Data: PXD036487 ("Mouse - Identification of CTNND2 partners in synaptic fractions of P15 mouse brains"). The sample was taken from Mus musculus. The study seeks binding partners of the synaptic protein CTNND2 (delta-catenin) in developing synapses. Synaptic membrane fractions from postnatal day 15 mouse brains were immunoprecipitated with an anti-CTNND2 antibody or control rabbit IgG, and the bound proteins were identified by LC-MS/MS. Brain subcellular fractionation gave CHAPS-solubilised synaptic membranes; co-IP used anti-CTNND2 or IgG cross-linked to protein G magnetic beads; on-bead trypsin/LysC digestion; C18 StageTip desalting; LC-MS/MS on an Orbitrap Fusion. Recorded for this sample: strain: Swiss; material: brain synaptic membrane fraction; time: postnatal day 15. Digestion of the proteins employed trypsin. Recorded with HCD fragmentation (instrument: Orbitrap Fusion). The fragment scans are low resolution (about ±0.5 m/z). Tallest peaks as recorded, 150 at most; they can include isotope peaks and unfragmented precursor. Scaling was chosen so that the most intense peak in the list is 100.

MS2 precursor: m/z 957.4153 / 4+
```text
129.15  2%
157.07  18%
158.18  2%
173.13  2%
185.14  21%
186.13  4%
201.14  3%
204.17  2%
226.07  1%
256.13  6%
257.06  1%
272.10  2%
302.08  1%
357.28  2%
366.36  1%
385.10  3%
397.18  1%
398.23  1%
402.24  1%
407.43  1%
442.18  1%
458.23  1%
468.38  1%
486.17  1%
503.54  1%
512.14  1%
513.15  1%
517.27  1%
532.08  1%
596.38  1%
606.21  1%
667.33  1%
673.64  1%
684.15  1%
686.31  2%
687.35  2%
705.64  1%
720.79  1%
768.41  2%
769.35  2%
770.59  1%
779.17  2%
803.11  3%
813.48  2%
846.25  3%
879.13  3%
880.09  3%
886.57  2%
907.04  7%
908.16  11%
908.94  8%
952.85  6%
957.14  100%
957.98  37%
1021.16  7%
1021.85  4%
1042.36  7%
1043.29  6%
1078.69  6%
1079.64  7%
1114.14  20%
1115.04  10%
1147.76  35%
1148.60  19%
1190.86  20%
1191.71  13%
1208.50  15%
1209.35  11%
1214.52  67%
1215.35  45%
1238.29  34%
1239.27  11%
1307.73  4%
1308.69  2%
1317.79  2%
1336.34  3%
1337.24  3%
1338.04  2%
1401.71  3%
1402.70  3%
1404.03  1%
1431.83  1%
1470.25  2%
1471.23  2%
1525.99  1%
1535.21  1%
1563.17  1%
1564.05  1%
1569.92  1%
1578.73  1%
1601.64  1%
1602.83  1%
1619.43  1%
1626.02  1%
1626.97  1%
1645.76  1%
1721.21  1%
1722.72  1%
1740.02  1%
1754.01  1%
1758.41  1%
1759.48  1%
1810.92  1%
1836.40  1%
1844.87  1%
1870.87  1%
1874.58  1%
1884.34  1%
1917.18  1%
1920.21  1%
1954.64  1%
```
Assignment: LAAETSQGQHMGTDELDGLLCGETN(deam)GKDTESSGCWGK 70% / none of these 30%
Measured neutral mass: 3825.632 Da
Explained peaks: y1-H2O (129.15), a2 (157.07), b2 (185.14), y2 (204.17), b3 (256.13), a4 (357.28), b4 (385.10), b5 (486.17), b15++ (779.17), b9 (886.57), y20++ (1021.85), y21++ (1079.64), b22++ or y32+++ (1114.14), b35+++ (1208.50), y26++ (1337.24)